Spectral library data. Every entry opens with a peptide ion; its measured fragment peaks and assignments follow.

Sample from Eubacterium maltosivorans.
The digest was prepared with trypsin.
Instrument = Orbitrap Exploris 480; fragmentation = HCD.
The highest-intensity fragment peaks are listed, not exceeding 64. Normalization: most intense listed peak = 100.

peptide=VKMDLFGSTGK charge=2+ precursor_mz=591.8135
{114.734, 10} {129.102, 100} [y1-H2O] {228.172, 9} [b2] {316.861, 9} {408.703, 12} {449.237, 11} [y5] {542.277, 23} [y10++] {671.424, 10} {709.387, 17} [y7] {724.360, 10}
{816.413, 11} {824.402, 14} [y8] {955.452, 64} [y9]
Reliability: 99%

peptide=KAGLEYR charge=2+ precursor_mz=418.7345
{115.994, 22} {124.560, 21} {127.158, 26} {129.102, 85} {142.491, 26} {175.119, 40} [y1] {209.393, 21} {283.410, 23} {637.331, 85} [y5] {708.369, 100} [y6]
Reliability: 99%

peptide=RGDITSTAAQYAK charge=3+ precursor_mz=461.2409
{118.625, 19} {130.085, 23} [y1-NH3] {136.076, 24} [imm Y] {147.112, 18} [y1] {199.258, 17} {329.157, 72} [b3] {369.696, 19} {381.211, 52} [y3] {402.203, 31} {405.105, 20}
{442.237, 100} [b4] {492.246, 22} [y4-NH3] {509.271, 23} [y4] {525.278, 29} [b5-H2O] {543.292, 28} [b5] {580.308, 85} [y5] {581.319, 21} {612.304, 34} [b6-H2O] {651.342, 63} [y6] {721.327, 21}
{752.395, 28} [y7] {839.423, 23} [y8] {925.158, 21} {1080.613, 18}
Reliability: 99%